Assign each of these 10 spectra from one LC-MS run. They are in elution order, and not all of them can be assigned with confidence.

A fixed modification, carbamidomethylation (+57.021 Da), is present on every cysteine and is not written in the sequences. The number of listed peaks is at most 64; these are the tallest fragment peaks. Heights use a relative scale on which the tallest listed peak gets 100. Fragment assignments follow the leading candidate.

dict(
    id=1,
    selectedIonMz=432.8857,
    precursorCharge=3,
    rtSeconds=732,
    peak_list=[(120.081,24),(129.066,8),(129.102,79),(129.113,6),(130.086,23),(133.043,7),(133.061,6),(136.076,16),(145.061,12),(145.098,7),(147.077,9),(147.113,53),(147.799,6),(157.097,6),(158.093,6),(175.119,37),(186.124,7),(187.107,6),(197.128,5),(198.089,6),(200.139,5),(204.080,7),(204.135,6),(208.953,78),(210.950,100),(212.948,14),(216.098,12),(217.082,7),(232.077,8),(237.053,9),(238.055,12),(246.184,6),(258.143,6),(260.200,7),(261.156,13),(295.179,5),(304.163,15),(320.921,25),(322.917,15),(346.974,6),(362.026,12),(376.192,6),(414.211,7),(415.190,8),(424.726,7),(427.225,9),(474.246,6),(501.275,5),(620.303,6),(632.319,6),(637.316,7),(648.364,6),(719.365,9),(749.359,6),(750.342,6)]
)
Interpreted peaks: -
Putative IDs: unassigned

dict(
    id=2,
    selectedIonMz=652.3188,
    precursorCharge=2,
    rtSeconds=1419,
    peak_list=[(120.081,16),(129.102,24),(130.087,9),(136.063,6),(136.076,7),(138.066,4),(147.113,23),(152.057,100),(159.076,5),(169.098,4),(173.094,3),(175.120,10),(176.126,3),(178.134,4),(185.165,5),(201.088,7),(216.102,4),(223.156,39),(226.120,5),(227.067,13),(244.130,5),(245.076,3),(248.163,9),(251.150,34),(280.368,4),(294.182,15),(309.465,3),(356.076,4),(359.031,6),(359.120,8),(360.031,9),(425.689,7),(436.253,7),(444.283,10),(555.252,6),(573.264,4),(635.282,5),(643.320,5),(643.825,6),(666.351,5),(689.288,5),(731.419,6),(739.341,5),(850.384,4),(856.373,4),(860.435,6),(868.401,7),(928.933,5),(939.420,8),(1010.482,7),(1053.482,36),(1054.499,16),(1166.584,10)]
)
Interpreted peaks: -
Putative IDs: no confident match

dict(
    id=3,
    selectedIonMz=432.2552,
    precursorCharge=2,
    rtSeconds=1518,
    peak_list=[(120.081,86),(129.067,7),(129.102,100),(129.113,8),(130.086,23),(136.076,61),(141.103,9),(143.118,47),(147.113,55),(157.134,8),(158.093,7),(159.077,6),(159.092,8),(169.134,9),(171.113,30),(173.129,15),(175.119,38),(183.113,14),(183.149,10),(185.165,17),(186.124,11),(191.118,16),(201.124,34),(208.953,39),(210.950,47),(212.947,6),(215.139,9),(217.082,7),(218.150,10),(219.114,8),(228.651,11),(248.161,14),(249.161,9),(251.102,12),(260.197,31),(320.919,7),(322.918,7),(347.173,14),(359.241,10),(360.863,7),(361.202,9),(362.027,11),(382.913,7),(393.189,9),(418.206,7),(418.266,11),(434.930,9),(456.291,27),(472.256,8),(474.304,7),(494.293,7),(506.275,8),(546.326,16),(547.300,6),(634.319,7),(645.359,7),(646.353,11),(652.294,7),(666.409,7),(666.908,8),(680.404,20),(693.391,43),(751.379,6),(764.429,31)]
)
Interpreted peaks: imm(F) at 120.081, y1-H2O at 129.102, y1-NH3 at 130.086, a2 at 143.118, y1 at 147.113, b2 at 171.113, y4-NH3^2 at 201.124, y2 at 248.161, internal AFQ at 347.173, internal AFQA at 418.206, y4 at 418.266, y5 at 546.326, y6 at 693.391, y7 at 764.429
Putative IDs:
  VAFQAVTK (95%)
PTMs: none
Calculated mass: 862.4913 Da
Error: +5.3 ppm
Backbone bonds with an ion: 6 of 7

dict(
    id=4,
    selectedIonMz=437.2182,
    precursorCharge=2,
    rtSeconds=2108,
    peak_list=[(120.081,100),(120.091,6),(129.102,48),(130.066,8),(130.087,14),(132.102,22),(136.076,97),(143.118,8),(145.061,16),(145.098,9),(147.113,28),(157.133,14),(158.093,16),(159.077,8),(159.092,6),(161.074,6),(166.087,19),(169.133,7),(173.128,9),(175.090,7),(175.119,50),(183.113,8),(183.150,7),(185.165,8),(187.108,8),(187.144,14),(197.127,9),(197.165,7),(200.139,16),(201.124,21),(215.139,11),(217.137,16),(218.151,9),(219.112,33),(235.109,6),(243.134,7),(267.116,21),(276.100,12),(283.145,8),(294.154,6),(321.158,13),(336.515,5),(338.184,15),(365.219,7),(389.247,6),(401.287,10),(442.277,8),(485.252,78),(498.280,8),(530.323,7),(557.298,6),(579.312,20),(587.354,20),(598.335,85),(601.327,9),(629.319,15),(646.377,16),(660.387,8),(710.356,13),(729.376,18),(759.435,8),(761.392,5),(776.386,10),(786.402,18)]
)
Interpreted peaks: imm(F) at 120.081, imm(Y) at 136.076, b2 at 145.061, y1-NH3 at 158.093, y1 at 175.119, b3 at 276.100, y2-NH3 at 321.158, y2 at 338.184, y3 at 485.252, y4 at 598.335, y5 at 729.376, y6 at 786.402
Putative IDs:
  SGMIFYR (95%)
PTMs: none
Calculated mass: 872.4215 Da
Error: +0.4 ppm
Backbone bonds with an ion: 6 of 6

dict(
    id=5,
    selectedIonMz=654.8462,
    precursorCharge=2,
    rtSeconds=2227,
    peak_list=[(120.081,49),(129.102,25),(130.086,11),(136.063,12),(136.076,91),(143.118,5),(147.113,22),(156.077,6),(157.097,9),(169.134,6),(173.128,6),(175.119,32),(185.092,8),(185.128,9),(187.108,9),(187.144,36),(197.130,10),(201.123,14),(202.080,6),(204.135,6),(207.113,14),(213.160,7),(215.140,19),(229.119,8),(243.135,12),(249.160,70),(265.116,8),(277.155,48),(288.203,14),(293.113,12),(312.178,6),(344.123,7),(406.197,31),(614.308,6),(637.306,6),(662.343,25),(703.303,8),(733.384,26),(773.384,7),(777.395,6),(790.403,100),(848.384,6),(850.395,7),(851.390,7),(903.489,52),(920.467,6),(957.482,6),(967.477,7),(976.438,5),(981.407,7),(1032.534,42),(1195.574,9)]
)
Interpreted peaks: imm(Y) at 136.076, y1 at 175.119, internal EI-CO at 215.140, internal EI at 243.135, a2 at 249.160, internal YE-CO at 265.116, b2 at 277.155, y2 at 288.203, internal YE at 293.113, b3 at 406.197, y6 at 662.343, y7 at 733.384, y8-NH3 at 773.384, y8 at 790.403, y9 at 903.489, y10 at 1032.534
Putative IDs:
  LYEIGAGTSEIR (99%)
PTMs: none
Calculated mass: 1307.6721 Da
Error: +4.4 ppm
Backbone bonds with an ion: 7 of 11

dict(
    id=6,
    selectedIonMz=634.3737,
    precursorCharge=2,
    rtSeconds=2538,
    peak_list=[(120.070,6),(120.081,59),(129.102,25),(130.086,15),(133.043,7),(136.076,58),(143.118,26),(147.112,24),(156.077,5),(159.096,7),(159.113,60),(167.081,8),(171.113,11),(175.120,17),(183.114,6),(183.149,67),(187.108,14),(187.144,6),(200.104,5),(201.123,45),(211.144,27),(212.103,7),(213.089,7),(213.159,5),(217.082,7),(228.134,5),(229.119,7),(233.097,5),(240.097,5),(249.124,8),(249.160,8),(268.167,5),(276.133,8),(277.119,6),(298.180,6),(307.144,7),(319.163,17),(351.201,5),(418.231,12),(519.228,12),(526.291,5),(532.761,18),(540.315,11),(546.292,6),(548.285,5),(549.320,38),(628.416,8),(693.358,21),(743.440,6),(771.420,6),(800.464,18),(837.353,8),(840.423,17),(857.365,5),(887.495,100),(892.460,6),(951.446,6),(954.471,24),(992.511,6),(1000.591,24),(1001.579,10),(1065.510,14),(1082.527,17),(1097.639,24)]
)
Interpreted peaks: a2 at 143.118, b2 at 171.113, y1 at 175.120, b3 at 268.167, y10-H2O^2 at 540.315, y10^2 at 549.320, y5 at 628.416, y6 at 743.440, y7 at 800.464, y8 at 887.495, y9 at 1000.591, y10 at 1097.639
Putative IDs:
  AVPLSGDQVLLR (98%)
PTMs: none
Calculated mass: 1266.7296 Da
Error: +2.6 ppm
Backbone bonds with an ion: 7 of 11

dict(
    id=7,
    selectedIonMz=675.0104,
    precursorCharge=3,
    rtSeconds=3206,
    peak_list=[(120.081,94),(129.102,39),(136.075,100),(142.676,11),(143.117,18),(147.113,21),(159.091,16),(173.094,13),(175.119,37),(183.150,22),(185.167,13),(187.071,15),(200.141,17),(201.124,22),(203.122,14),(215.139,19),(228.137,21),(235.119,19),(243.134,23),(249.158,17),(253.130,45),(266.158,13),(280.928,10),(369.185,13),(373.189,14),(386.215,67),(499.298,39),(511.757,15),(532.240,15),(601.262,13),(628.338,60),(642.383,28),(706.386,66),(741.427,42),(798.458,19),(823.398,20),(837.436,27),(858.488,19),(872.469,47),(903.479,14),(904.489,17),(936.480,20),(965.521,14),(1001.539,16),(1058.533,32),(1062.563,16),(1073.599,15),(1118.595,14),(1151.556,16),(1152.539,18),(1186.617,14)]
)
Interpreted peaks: y1 at 175.119, y4-NH3 at 369.185, y4 at 386.215, y5 at 499.298, b10^2 at 511.757, y6 at 628.338, b7 at 706.386, y7 at 741.427, b8 at 837.436, y8 at 872.469, y10 at 1058.533, b11 at 1151.556
Putative IDs:
  IHGLADVMQGEMIELPGGR (99%)
PTMs: none
Calculated mass: 2022.0027 Da
Error: +3.3 ppm
Backbone bonds with an ion: 10 of 18

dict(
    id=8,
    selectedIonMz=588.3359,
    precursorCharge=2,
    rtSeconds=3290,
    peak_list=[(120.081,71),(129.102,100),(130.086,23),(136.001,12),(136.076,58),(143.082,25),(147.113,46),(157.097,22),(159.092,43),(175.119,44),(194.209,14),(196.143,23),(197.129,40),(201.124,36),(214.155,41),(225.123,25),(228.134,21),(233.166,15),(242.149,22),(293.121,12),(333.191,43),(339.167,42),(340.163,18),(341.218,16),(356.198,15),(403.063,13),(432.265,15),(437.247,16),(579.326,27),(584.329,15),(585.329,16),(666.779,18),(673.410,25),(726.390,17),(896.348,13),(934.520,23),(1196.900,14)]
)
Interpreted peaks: -
Putative IDs: no peptide assigned

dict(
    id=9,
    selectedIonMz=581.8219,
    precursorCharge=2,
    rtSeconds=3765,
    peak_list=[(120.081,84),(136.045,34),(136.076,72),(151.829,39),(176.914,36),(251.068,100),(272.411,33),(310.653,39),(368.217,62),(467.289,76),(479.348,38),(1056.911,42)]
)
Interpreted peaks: -
Putative IDs: unassigned

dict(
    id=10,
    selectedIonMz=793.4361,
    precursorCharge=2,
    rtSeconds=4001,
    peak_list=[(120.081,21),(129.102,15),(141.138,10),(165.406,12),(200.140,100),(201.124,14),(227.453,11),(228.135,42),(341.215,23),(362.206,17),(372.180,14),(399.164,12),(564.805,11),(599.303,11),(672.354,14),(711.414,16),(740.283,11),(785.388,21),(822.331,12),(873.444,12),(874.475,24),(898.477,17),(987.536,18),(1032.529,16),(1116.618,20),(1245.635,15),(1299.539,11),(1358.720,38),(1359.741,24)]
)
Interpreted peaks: y1-H2O at 129.102, a2 at 200.140, b2 at 228.135, b3 at 341.215, y3 at 362.206, b5 at 599.303, y6 at 711.414, y7 at 874.475, y9 at 1116.618, y10 at 1245.635, y11 at 1358.720
Putative IDs:
  NILEEIYHIVSQK (98%)
PTMs: none
Calculated mass: 1584.8512 Da
Error: +4.1 ppm
Backbone bonds with an ion: 7 of 12

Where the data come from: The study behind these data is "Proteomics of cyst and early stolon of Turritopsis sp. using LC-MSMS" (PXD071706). Sample conditions: organism: Turritopsis sp; material: cyst; treatment: mechanical injury. Enzyme used for proteolysis: trypsin. Instrument: LTQ Orbitrap; fragmentation: HCD.